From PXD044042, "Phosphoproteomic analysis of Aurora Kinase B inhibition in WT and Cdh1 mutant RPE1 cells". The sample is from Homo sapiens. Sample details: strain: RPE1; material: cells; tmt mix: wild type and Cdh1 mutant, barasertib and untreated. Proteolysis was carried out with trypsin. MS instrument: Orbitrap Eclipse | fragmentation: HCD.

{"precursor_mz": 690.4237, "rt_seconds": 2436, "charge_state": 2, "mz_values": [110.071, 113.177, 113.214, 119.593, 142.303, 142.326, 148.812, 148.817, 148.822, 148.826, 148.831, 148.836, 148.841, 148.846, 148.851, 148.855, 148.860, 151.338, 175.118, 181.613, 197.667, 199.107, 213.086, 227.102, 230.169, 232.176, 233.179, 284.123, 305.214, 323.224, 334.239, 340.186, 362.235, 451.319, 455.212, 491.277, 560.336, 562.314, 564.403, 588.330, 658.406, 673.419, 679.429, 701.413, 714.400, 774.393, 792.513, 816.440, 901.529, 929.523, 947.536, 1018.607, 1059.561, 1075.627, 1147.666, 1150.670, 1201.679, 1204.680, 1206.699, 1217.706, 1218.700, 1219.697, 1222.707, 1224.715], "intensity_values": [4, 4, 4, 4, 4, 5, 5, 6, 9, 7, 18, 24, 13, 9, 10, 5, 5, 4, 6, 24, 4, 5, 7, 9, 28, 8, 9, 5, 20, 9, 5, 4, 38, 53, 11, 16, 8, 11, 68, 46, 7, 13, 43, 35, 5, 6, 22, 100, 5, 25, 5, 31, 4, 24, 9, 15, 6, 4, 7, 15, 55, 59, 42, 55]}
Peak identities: int PE-CO 199.11, int PE 227.10, tag ion 305.21, a_1 334.24, int PEI 340.19, b_1 362.24, y_1 451.32, int PEID 455.21, a_3 560.34, y_2 564.40, b_3 588.33, a_4 673.42, y_3 679.43, b_4 701.41, y_4 792.51, b_5 816.44, a_6 901.53, b_6 929.52, y_6 1018.61
Top candidate: [+304.2071]-GPEIDIK[+304.2071]
P(correct): 98%
Could also be: none found
Modifications: a TMTpro tag on the N-terminus and a TMTpro tag on K7 | Formula: C50[13C]14H108N10[15N]4O18 | Theoretical neutral mass: 1378.8317 Da | Mass error: +0.8 ppm | Share of listed intensity explained: 48% | Bonds covered: 5 of 6 | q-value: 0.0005 | Observed mass: 1378.833 Da